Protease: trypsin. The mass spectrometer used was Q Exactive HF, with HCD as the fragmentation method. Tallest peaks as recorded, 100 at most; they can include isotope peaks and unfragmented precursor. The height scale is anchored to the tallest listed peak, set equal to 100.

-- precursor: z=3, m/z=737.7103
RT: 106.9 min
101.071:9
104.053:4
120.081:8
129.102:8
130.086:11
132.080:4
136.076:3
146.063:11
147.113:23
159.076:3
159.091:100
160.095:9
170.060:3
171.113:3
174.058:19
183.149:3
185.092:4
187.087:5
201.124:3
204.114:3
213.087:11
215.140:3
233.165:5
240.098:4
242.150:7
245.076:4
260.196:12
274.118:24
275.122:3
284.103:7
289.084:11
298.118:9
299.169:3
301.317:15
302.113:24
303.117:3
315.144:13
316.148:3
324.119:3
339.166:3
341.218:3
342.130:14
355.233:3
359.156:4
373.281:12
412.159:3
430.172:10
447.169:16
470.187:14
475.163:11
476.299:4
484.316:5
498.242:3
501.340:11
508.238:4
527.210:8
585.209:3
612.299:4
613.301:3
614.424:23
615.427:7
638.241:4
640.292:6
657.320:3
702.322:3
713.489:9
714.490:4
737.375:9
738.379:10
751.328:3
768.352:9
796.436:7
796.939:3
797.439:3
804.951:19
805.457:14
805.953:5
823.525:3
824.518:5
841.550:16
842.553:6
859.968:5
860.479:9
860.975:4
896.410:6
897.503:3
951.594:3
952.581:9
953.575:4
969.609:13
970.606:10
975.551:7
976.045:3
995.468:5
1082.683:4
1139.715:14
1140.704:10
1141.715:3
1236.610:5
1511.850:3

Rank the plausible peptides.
{"(ac)-MDWQPDEQGLQQVLQLLK": "99%"}

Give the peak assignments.
159.091 (W immonium), 274.118 (internal-DW-CO), 302.113 (internal-DW), 147.113 (y1+), 614.424 (y5+), 174.058 (b1+), 804.951 (y14++), 447.169 (a3+), 841.550 (y7+), 470.187 (internal-QPDE), 805.457 (y14++ iso1), 342.130 (internal-PDE), 1139.715 (y10+), 969.609 (y8+), 315.144 (internal-WQ), 260.196 (y2+), 373.281 (y3+), 213.087 (internal-PD), 289.084 (b2+), 130.086 (y1-NH3+), 501.340 (y4+), 475.163 (b3+), 146.063 (a1+), 970.606 (y8+ iso1), 430.172 (internal-DWQ), 713.489 (y6+), 101.071 (Q immonium), 952.581 (y8-NH3+), 160.095 (W immonium iso1), 527.210 (internal-PDEQG), 129.102 (y1-H2O+), 615.427 (y5+ iso1), 796.436 (y14-NH3++), 242.150 (internal-LQ), 842.553 (y7+ iso1), 640.292 (internal-PDEQGL), 859.968 (y15-H2O++), 484.316 (y4-NH3+), 824.518 (y7-NH3+), 805.953 (y14++ iso2), 714.490 (y6+ iso1), 185.092 (internal-PD-CO), 104.053 (M immonium), 1082.683 (y9+), 245.076 (internal-DE), 275.122 (internal-DW-CO iso1), 796.939 (y14-NH3++ iso1), 341.218 (internal-QVL), 797.439 (y14-NH3++ iso2), 355.233 (internal-LQL), 303.117 (internal-DW iso1), 171.113 (internal-GL), 324.119 (internal-PDE-H2O), 316.148 (internal-WQ iso1), 1511.850 (y13+), 585.209 (b4-H2O+), 299.169 (internal-QGL)